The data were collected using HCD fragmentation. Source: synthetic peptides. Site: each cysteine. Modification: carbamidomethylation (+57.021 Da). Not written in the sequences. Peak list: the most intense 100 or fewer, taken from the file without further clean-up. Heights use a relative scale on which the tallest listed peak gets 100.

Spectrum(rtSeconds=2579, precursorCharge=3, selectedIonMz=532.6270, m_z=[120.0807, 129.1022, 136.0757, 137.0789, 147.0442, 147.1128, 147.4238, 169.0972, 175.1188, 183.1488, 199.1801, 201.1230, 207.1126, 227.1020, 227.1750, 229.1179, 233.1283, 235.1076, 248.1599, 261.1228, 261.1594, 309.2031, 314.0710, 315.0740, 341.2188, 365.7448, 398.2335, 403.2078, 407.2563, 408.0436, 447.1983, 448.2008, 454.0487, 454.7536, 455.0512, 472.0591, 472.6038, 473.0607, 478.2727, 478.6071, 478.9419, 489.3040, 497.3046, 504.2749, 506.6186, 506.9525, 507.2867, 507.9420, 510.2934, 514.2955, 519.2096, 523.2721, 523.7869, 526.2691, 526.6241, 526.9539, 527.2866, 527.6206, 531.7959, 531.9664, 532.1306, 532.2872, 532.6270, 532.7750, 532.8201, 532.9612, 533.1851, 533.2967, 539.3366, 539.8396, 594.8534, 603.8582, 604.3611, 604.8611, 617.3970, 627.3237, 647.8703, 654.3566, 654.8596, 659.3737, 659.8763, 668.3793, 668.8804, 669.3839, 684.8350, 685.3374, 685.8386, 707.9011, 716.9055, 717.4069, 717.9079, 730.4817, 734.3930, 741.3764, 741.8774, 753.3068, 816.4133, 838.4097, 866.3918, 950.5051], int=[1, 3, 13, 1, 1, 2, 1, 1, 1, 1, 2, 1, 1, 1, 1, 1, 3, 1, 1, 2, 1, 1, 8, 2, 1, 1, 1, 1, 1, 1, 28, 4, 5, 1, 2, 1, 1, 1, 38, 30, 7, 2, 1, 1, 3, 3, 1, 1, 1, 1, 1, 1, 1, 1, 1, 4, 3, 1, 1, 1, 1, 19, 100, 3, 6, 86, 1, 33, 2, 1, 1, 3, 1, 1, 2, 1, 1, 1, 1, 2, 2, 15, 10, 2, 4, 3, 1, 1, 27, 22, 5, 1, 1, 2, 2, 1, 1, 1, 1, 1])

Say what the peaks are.
147.1128: y1 | 248.1599: y2 | 489.3040: y4 | 617.3970: y5 | 309.2031: y5^2+ | 730.4817: y6 | 365.7448: y6^2+ | 539.3366: y9^2+ | 603.8582: y10^2+ | 668.3793: y11^2+ | 716.9055: y12^2+ | 478.2727: y12^3+ | 261.1228: b2 | 519.2096: b4 | 753.3068: b6 | 866.3918: b7 | 129.1022: y1-H2O | 594.8534: y10-H2O^2+ | 659.3737: y11-H2O^2+ | 707.9011: y12-H2O^2+ | 233.1283: a2 | 526.6241: prec-H2O^3+ | 526.9539: prec-NH3^3+ | 532.6270: prec^3+ | 199.1801: internal-LL-CO | 201.1230: internal-SL | 207.1126: internal-FS-CO | 227.1020: internal-PE | 227.1750: internal-LL | 235.1076: internal-FS | 120.0807: Imm-F | 136.0757: Imm-Y | 137.0789: Imm-Y isotope | 478.6071: y12^3+ isotope | 478.9419: y12^3+ 2nd isotope | 527.2866: prec-NH3^3+ isotope | 527.6206: prec-NH3^3+ 2nd isotope | 532.9612: prec^3+ isotope | 533.2967: prec^3+ 2nd isotope | 539.8396: y9^2+ isotope | 604.3611: y10^2+ isotope | 604.8611: y10^2+ 2nd isotope | 659.8763: y11-H2O^2+ isotope | 668.8804: y11^2+ isotope | 669.3839: y11^2+ 2nd isotope | 717.4069: y12^2+ isotope | 717.9079: y12^2+ 2nd isotope

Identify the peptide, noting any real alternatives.
YPEEFSLLKLQTK (99%)